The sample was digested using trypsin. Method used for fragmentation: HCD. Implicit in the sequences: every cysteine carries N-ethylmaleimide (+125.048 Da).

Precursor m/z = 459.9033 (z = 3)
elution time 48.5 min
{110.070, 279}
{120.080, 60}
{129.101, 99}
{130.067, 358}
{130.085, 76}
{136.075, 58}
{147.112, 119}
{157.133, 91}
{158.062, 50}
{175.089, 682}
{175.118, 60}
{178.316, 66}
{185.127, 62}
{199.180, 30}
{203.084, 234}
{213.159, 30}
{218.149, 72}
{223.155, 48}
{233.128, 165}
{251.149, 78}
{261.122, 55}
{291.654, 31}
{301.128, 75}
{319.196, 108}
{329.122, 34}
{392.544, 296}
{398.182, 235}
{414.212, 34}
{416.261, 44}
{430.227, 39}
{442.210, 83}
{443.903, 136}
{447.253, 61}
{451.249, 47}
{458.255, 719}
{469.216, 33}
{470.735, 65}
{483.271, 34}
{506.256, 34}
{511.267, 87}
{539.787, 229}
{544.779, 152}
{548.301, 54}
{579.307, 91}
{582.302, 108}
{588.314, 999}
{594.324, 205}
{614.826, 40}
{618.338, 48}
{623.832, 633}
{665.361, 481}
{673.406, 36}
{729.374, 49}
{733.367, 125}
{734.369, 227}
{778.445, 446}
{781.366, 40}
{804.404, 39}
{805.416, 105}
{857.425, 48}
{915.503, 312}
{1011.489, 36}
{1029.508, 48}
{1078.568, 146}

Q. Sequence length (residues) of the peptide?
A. Number of residues: 12.

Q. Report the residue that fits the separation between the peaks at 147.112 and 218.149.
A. The interval measures 71.037 and matches alanine (A), residue mass 71.037.

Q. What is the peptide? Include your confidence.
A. {"MAPYHLAFQTAK": "99%"}

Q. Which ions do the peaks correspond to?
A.
147.112 y1 +K
218.149 y2 +A
319.196 y3 +T
447.253 y4 +Q
594.324 y5 +F
665.361 y6 +A
778.445 y7 +L
915.503 y8 +H
458.255 y8++
1078.568 y9 +Y
539.787 y9++
588.314 y10++ +P
392.544 y10+++
623.832 y11++ +A
203.084 b2 +MA
129.101 y1-H2O
130.085 y1-NH3
430.227 y4-NH3
579.307 y10-H2O++
614.826 y11-H2O++
175.089 a2
157.133 internal LA-CO
185.127 internal LA
223.155 internal HL-CO
233.128 internal PY-CO
251.149 internal HL
261.122 internal PY
301.128 internal YH
398.182 internal PYH
414.212 internal YHL
469.216 internal APYH
511.267 internal PYHL
582.302 internal PYHLA
729.374 internal PYHLAF
110.070 imm. H
120.080 imm. F
136.075 imm. Y